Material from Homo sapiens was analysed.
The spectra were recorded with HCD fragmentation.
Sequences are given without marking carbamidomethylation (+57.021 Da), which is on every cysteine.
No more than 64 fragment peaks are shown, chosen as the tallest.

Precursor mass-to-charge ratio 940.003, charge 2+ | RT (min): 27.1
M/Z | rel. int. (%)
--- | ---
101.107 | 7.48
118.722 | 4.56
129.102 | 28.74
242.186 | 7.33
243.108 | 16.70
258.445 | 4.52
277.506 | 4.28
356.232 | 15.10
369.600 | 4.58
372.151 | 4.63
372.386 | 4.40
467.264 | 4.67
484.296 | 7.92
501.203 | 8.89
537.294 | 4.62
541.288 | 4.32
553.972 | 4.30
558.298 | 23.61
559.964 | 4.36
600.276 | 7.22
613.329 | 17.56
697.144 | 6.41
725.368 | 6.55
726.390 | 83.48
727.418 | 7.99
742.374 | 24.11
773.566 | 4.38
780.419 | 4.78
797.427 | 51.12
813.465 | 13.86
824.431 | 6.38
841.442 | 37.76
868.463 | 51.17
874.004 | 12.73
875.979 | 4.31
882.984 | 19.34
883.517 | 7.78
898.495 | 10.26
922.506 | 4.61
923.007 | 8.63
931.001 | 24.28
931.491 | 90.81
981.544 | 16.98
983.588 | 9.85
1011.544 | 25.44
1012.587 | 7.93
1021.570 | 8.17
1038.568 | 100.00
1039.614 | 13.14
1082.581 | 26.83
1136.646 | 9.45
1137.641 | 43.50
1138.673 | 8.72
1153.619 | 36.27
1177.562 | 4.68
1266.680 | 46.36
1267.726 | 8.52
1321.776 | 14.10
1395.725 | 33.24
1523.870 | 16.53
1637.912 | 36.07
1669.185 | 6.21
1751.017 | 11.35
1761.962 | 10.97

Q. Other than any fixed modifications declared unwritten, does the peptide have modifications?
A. Modifications to report: none.

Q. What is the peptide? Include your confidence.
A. {"KINQEEVGLAAPAPTARN": "99%"}

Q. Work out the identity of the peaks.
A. 558.298 y5; 726.390 y7; 797.427 y8; 868.463 y9; 981.544 y10; 1038.568 y11; 1137.641 y12; 1266.680 y13; 1395.725 y14; 242.186 b2; 356.232 b3; 613.329 b5; 742.374 b6; 841.442 b7; 1011.544 b9; 1082.581 b10; 1153.619 b11; 467.264 b4-NH3; 101.107 a1; 931.001 precursor-H2O²⁺; 931.491 precursor-NH3²⁺; 243.108 int. NQ; 372.151 int. NQE